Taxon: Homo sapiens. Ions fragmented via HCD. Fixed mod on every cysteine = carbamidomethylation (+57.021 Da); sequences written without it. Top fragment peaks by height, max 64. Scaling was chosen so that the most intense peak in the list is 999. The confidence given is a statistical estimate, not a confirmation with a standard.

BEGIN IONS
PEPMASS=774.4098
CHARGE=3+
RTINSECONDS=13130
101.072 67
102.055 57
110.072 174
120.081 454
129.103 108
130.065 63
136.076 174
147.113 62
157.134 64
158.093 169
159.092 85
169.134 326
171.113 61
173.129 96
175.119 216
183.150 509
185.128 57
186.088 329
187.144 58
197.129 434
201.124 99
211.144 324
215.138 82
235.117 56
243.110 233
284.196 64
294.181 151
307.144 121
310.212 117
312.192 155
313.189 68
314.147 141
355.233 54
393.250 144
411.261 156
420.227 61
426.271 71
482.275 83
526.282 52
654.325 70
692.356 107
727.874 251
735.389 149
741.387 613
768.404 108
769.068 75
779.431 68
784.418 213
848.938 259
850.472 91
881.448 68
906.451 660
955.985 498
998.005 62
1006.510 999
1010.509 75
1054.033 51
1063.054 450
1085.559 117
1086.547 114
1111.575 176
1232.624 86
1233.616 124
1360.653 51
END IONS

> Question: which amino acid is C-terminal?
The residue is arginine (R).

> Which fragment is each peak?
y1 +R: 175.119
y8++: 482.275
y12++: 692.356
y13++ +A: 727.874
y14++ +I: 784.418
y15++ +E: 848.938
y16++ +D: 906.451
y17++ +V: 955.985
y18++ +T: 1006.510
y19++ +L: 1063.054
y20++ +P: 1111.575
y20+++: 741.387
b2 +VP: 197.129
b3 +L: 310.212
b4 +T: 411.261
y1-NH3: 158.093
y18-NH3++: 998.005
b4-H2O: 393.250
a2: 169.134
precursor-H2O+++: 768.404
internal-IA-CO: 157.134
internal-TV-CO: 173.129
internal-PL-CO: 183.150
internal-IA: 185.128
internal-LT-CO: 187.144
internal-TV: 201.124
internal-PL: 211.144
internal-LT: 215.138
internal-PLT-H2O: 294.181
internal-PLT: 312.192
imm E: 102.055
imm F: 120.081

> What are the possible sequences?
VPLTVDEIASFGEGSRELFVR
Estimated confidence: 0.99
Also possible: n/a
Likely co-fragmented peptide: NAGAFGFNISFLCK, charge 2, m/z 773.38; its peaks: y1 147.113, b2 186.088, b3 243.110, y2 307.144, b4 314.147, y3 420.227, y5 654.325, y10 1232.624